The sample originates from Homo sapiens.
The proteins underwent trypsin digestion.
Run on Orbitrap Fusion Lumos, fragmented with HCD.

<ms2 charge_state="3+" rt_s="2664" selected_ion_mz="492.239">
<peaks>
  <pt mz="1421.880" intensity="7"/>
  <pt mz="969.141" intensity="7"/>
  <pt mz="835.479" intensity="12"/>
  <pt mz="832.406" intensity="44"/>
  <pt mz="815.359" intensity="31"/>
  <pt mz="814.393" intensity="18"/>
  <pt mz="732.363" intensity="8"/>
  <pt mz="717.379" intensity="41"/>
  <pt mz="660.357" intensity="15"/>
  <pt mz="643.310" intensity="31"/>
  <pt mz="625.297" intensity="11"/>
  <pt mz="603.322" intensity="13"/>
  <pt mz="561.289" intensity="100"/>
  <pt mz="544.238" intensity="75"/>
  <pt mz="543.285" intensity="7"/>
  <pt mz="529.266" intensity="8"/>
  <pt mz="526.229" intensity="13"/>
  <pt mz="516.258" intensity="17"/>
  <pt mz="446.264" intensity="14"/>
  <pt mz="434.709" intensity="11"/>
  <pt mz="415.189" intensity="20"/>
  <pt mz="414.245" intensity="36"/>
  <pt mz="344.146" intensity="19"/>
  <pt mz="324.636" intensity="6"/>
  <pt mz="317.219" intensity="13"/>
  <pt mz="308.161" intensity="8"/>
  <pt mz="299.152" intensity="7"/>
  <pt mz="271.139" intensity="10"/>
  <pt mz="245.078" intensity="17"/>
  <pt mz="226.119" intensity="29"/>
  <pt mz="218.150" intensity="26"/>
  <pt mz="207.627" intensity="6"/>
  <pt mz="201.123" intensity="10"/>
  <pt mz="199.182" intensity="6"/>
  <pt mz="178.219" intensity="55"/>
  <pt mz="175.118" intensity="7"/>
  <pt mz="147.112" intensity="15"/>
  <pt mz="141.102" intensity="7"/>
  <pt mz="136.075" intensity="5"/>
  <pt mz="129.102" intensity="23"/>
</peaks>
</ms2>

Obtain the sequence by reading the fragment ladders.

From precursor m/z 492.239 and charge 3+, the neutral mass comes to 1473.695 Da.

y ladder, starting at 19.018 for water plus a proton, read from the C-terminus:
y1 147.112: +128.094 = K
y2 218.150: +71.038 = A
y3 317.219: +99.069 = V
y4 446.264: +129.045 = E
y5 561.289: +115.025 = D
y6 660.357: +99.068 = V
y7 717.379: +57.022 = G
y8 832.406: +115.027 = D
Remaining mass between the last y ion and MH+: 642.30 = an unread stretch

b ladder as read from the N-terminus, with a proton (1.007) as the base:
b? 415.189: +414.182 = an unread stretch
b? 544.238: +129.049 = E
b? 643.310: +99.072 = V
b? 815.359: +172.049 = maybe D + G; order not shown

From these steps alone: <gap 414.182>EVDGVDEVAK.

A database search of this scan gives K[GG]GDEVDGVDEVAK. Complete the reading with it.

The gap of 414.182 is K[GG]GD, calculated 414.186.
Whole peptide: calculated 1473.695 Da, measured 1473.695.

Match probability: 0.99
Peak assignments:
147.112  y1
218.150  y2
317.219  y3
446.264  y4
561.289  y5
660.357  y6
717.379  y7
832.406  y8
415.189  b3
544.238  b4
643.310  b5
815.359  b7
129.102  y1-18
201.123  y2-17
814.393  y8-18
526.229  b4-18
625.297  b5-18
245.078  DE internal
344.146  DEV internal